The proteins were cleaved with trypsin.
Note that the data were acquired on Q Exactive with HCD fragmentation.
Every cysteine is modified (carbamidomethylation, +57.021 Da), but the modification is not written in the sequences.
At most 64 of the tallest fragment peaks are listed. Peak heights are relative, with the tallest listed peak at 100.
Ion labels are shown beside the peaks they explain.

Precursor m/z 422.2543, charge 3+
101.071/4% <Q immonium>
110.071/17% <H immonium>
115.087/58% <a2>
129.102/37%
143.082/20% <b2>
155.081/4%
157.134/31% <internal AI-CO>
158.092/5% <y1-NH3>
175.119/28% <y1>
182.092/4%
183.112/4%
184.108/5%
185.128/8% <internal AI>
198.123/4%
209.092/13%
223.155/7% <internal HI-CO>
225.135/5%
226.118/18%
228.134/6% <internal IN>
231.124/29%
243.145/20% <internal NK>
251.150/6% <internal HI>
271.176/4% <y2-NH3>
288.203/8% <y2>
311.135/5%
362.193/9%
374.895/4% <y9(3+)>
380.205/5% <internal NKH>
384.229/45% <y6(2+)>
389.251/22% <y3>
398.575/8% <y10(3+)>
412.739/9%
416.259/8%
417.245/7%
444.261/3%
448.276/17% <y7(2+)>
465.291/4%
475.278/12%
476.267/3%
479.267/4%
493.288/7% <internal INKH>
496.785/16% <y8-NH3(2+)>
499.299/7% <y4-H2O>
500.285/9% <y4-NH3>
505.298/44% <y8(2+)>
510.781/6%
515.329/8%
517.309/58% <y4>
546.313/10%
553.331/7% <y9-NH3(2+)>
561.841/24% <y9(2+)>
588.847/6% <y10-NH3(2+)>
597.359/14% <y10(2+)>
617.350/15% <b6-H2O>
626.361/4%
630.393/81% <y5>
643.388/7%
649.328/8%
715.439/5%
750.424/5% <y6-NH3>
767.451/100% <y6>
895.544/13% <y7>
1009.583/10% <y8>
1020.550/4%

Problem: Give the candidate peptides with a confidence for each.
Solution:
#1 AAINKHIQTLR, very high